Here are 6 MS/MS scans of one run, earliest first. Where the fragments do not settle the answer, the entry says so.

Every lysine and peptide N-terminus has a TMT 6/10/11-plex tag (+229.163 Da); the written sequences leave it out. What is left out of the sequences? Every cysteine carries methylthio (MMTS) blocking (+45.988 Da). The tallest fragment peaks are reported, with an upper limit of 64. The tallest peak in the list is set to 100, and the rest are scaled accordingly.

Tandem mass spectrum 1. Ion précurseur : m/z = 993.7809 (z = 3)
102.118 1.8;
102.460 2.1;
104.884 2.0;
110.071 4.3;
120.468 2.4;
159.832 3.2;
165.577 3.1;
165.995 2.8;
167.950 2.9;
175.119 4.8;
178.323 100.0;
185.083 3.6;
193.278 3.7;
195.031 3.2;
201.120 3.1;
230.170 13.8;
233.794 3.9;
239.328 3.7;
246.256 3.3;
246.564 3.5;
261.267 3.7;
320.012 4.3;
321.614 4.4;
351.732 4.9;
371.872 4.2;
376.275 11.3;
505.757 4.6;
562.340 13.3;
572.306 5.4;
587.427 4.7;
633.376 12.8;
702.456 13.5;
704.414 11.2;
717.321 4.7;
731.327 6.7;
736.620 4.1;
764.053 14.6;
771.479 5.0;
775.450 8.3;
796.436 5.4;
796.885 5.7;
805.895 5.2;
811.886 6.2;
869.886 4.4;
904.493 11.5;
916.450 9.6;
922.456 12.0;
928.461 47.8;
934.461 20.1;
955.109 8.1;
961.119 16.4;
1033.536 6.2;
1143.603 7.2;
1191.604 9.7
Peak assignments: 961.119 (parent-H3PO4³⁺), 230.170 (whole tag), 702.456 (b2), 562.340 (y3), 633.376 (y4), 904.493 (y7), 376.275 (y1), 704.414 (y5), 1191.604 (y10), 775.450 (y6), 1143.603 (b7-H3PO4), 1033.536 (y8), 572.306 (b7-H3PO4²⁺), 771.479 (b3-H3PO4), 351.732 (b2²⁺), 587.427 (b1), 110.071 (imm H)
Possible sequences:
  KDS(+79.97)EAGDGGS(+79.97)EHGTEEAAAGEK	moderate
  KDS(+79.97)EAGDGGSEHGT(+79.97)EEAAAGEK	very weak
The doubt is over which residue is modified.
From protein: Serine/threonine/tyrosine-interacting-like protein 2 (Styxl2, Q148W8)

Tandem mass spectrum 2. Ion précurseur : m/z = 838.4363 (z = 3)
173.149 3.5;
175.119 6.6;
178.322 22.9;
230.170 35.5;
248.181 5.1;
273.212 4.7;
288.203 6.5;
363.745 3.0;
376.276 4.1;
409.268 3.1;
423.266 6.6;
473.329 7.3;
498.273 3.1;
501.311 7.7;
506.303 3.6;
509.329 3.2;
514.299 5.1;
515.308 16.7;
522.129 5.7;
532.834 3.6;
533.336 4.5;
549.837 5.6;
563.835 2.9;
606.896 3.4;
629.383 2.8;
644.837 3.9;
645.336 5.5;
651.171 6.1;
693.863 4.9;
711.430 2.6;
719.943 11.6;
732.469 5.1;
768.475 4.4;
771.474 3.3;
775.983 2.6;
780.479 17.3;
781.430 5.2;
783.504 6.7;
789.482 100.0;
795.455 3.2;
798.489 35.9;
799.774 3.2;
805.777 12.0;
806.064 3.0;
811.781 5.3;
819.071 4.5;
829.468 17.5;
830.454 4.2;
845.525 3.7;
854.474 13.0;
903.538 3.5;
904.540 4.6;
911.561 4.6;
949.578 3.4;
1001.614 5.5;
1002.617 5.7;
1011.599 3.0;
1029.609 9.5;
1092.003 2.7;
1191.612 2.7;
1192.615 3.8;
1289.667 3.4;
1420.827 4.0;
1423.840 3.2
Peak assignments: 230.170 (whole tag), 515.308 (b6²⁺), 854.474 (y8), 805.777 (parent-H3PO4³⁺), 1029.609 (b6), 175.119 (y1), 423.266 (b4²⁺), 288.203 (y2), 1002.617 (a6 M+1), 1001.614 (a6), 514.299 (y4), 845.525 (b4), 506.303 (b6-H2O²⁺), 1011.599 (b6-H2O), 563.835 (b7²⁺), 629.383 (int KSPS)
Possible sequences:
  GNKSPSPPPDGS(+79.97)PAATPEIR	strong
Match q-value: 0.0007 | From protein: Myc box-dependent-interacting protein 1 (Bin1, O08539)

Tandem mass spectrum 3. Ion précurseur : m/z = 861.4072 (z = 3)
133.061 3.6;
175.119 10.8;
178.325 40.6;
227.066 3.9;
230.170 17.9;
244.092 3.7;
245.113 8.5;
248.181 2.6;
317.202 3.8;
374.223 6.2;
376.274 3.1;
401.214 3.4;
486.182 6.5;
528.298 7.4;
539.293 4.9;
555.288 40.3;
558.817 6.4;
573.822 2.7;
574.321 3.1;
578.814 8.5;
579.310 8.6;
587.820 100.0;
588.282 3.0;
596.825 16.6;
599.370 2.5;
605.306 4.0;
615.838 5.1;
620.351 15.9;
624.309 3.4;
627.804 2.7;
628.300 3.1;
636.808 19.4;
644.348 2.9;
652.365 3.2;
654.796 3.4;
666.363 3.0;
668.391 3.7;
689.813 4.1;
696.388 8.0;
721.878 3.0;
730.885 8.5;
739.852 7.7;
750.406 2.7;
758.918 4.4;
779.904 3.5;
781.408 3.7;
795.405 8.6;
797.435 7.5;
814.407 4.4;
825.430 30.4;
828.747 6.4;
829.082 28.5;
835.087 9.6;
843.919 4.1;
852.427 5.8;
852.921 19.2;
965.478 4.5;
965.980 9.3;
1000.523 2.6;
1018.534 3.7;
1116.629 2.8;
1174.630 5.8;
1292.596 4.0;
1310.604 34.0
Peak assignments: 587.820 (y11-H3PO4²⁺), 555.288 (y5), 1310.604 (b12), 825.430 (b7), 636.808 (y11²⁺), 230.170 (whole tag), 175.119 (y1), 965.980 (b18-H3PO4²⁺ M+1), 696.388 (b6), 797.435 (a7), 528.298 (b4), 486.182 (int PGSED), 828.747 (parent-H3PO4³⁺), 374.223 (b2), 1174.630 (y11-H3PO4), 539.293 (y10-H3PO4²⁺), 965.478 (b18-H3PO4²⁺), 1292.596 (b12-H2O), 317.202 (b1), 668.391 (a6), 401.214 (y3), 624.309 (y6-H3PO4), 628.300 (y11-NH3²⁺), 588.282 (y10²⁺), 627.804 (y11-H2O²⁺)
Possible sequences:
  SGPGPAEPGSEDPPLSRS(+79.97)PGPER	strong
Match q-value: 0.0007 | From protein: Egl nine homolog 1 (Egln1, Q91YE3)

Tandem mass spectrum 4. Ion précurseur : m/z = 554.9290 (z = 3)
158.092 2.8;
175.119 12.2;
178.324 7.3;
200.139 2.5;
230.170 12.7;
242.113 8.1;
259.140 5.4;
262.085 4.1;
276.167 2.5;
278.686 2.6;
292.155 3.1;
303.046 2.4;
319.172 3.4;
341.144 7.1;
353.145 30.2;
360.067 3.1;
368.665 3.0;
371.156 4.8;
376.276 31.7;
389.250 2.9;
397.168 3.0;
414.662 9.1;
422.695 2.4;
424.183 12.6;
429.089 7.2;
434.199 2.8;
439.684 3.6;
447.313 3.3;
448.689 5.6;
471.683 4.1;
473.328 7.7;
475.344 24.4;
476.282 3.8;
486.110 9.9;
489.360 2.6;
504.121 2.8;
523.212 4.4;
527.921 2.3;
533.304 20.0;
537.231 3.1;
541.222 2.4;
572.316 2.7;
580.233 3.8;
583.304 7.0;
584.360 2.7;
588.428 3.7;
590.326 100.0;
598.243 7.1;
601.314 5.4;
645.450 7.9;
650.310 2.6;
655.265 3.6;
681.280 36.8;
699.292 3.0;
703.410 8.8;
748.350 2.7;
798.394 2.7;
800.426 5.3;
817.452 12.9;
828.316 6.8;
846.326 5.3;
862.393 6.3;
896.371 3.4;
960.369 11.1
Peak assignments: 590.326 (y6), 681.280 (b5-H2O), 533.304 (y5), 817.452 (y8), 230.170 (whole tag), 175.119 (y1), 960.369 (b7), 703.410 (y7), 598.243 (b4), 828.316 (b6-H2O), 862.393 (b7-H3PO4), 259.140 (y2-NH3), 601.314 (b5-H3PO4), 846.326 (b6), 800.426 (y8-NH3), 523.212 (b3-H2O), 262.085 (int M(+15.99)N), 476.282 (y4), 580.233 (b4-H2O), 896.371 (b7-CH4SO), 699.292 (b5), 397.168 (b1), 389.250 (y3), 158.092 (y1-NH3), 748.350 (b6-H3PO4), 572.316 (y6-H2O), 276.167 (y2), 541.222 (b3)
Possible sequences:
  S(+79.97)GSGTM(+15.99)NLGGSLTR	strong
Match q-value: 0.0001 | From protein: F-actin-capping protein subunit beta (Capzb, P47757)

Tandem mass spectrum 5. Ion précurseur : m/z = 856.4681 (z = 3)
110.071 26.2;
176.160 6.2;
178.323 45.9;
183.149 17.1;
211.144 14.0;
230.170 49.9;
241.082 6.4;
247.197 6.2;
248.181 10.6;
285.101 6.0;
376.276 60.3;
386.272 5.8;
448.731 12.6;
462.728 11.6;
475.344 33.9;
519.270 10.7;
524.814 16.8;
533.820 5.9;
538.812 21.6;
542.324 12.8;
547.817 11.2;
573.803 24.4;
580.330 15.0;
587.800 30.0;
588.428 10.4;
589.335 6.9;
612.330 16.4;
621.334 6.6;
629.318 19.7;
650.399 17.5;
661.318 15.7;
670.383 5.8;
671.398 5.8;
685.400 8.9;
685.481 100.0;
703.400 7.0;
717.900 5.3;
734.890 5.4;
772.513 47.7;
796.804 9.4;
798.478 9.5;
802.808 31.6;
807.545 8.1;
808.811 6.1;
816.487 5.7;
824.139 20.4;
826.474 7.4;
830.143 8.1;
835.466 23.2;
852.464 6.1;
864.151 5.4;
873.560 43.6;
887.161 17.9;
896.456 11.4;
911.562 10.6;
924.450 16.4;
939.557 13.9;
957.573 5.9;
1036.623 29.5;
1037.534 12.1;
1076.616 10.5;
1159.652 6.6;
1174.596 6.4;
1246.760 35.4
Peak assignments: 685.481 (y4), 376.276 (y1), 230.170 (whole tag), 772.513 (y5), 873.560 (y6), 1246.760 (y9), 475.344 (y2), 587.800 (b8²⁺), 1036.623 (y7), 110.071 (imm H), 538.812 (b8-H3PO4²⁺), 183.149 (int PL-CO), 612.330 (b9-H3PO4²⁺), 924.450 (b6), 661.318 (b9²⁺), 211.144 (int PL), 939.557 (b7-H3PO4), 542.324 (b3-H3PO4), 1037.534 (b7), 462.728 (b6²⁺), 896.456 (a6), 519.270 (b7²⁺), 1076.616 (b8-H3PO4), 588.428 (y3), 826.474 (b6-H3PO4), 1174.596 (b8), 285.101 (int HM(+15.99)), 670.383 (b4-H3PO4), 386.272 (b1)
Possible sequences:
  RSS(+79.97)QGVLHM(+15.99)PLYTSPIVK	weak
  RS(+79.97)SQGVLHM(+15.99)PLYTSPIVK	weak
The doubt is over which residue is modified.
From protein: Hormone-sensitive lipase (Lipe, P54310)

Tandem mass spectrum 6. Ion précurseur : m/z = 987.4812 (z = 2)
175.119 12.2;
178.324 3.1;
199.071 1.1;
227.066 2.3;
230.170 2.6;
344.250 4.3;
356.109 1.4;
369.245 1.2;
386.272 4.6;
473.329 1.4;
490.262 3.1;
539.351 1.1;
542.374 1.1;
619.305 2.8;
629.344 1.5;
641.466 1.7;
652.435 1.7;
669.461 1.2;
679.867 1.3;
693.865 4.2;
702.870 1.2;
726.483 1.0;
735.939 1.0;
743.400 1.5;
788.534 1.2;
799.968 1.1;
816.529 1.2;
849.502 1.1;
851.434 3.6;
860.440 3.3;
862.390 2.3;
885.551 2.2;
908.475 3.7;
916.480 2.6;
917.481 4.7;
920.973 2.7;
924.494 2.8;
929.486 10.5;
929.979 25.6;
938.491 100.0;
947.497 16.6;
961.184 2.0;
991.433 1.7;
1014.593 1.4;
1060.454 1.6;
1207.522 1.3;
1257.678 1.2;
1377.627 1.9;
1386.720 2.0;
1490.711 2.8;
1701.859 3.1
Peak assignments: 938.491 (parent-H3PO4²⁺), 175.119 (y1), 386.272 (b1), 693.865 (b10-H3PO4²⁺), 851.434 (b13-H3PO4²⁺), 1701.859 (b13-H3PO4), 490.262 (y4), 1490.711 (y13-H3PO4), 619.305 (y5), 230.170 (whole tag), 862.390 (y7), 885.551 (b6-H3PO4), 1386.720 (b10-H3PO4), 1377.627 (y12-H3PO4), 641.466 (a4), 991.433 (y8), 652.435 (b4-NH3), 1060.454 (y9-H3PO4), 743.400 (b11-H3PO4²⁺), 629.344 (b9-H3PO4²⁺), 1014.593 (b7-H3PO4), 1207.522 (y10-H3PO4), 669.461 (b4), 816.529 (b5), 788.534 (a5), 1257.678 (b9-H3PO4), 539.351 (b3-NH3)
Possible sequences:
  RIGIFS(+79.97)ENEEVTDR	very strong
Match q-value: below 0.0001 | From protein: Sarcoplasmic/endoplasmic reticulum calcium ATPase 1 (Atp2a1, Q8R429)

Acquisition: Organism of origin: Mus musculus. Recorded for this sample: strain: C57BL/6J; material: quadriceps muscle; extract: TiO2 phosphopeptide enrichment (acetyl-lysine flow-through); sex: male; mixed groups: young, aged, aged + Corylin, pooled reference. Digestion was done with trypsin. Spectra were acquired on Orbitrap Fusion Lumos.